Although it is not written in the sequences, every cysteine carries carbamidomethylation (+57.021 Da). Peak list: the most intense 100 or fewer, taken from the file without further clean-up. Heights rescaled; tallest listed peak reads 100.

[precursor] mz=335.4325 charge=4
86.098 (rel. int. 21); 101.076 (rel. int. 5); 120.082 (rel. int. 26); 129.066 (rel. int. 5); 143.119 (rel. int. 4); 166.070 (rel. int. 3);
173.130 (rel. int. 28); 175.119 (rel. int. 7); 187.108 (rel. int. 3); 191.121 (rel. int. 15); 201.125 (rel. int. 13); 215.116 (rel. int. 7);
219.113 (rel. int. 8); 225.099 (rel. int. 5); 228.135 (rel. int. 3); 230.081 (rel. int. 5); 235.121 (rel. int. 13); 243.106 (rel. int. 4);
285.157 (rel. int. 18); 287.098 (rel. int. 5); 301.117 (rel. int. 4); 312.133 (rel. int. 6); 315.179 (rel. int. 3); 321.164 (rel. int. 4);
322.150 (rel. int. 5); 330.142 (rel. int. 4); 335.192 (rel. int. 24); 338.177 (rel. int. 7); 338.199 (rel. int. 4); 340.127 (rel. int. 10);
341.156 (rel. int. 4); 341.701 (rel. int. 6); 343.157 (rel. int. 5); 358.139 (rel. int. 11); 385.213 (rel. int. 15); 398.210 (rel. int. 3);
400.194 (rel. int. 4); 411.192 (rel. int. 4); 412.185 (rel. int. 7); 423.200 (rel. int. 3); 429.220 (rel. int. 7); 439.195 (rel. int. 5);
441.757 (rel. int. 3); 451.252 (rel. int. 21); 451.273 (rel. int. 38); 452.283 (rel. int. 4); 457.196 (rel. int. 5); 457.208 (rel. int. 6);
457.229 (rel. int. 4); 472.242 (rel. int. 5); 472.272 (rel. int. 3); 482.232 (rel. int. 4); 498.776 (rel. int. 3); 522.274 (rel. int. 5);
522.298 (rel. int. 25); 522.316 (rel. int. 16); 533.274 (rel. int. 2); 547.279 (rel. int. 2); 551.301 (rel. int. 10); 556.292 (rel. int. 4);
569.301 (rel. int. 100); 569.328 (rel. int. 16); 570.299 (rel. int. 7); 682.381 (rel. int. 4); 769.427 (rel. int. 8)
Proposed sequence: GAVDGGLSIPHSTK
Estimated probability: 99%
Modifications: none | Elemental formula: C57H95N17O20 | Error: +5.2 ppm | Matched intensity: 36% | Cleavages seen: 8 of 13 | Order not shown by the fragments: G1-A2, H11-K14
Marked peaks: 86.10 imm L/I, 129.07 b2+, 228.14 b3+, 285.16 y5++, 322.15 internal PHS, 341.70 y6++, 343.16 b4+, 385.21 y7++, 423.20 internal PHST, 439.20 b6-H2O+, 441.76 y8++, 457.21 b6+, 472.24 y4+, 498.78 y10++, 547.28 y11-H2O++, 551.30 y5-H2O+, 556.29 y11++, 569.30 y5+, 682.38 y6+, 769.43 y7+

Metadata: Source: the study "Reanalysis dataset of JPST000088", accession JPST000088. Sample: Homo sapiens. Cleaved with trypsin. Measurements were performed with TripleTOF 5600 as the instrument.